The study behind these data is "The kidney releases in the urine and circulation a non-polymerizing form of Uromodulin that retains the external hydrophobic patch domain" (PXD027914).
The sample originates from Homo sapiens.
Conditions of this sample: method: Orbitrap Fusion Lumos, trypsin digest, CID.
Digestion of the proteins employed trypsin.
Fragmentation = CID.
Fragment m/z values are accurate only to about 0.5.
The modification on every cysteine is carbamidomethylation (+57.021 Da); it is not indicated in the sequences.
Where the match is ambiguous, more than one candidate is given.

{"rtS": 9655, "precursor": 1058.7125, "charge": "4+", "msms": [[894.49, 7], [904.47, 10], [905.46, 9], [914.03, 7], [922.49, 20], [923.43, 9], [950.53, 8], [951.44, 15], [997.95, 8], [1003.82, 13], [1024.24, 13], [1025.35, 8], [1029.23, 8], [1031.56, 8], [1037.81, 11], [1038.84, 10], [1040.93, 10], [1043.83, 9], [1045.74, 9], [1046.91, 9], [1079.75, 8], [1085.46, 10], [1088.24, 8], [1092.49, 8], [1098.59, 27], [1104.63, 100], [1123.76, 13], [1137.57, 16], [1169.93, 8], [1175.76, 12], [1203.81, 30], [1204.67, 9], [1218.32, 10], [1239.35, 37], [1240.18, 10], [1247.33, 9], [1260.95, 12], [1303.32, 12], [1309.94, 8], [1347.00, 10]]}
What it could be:
1. YN(deam)LTSQDVGSGTSN(deam)NSQACAQFLEQYFHDSDLAQFMR (very weak)
2. YN(deam)LTSQDVGSGTSNN(deam)SQACAQFLEQYFHDSDLAQFMR (very weak)
3. YN(deam)LTSQDVGSGTSNNSQACAQFLEQYFHDSDLAQ(deam)FMR (very weak)
4. YN(deam)LTSQDVGSGTSNNSQACAQFLEQ(deam)YFHDSDLAQFMR (very weak)
Measured neutral mass: 4230.821 Da
Matched peaks for the first candidate: b8-H2O (904.47), b18²⁺ (914.03), b8 (922.49), b8 isotope (923.43), y15²⁺ or y8-NH3 (950.53), y17²⁺ (1088.24), y29³⁺ (1104.63), y18²⁺ (1123.76), y19²⁺ (1203.81), y20²⁺ (1239.35), y21²⁺ (1303.32)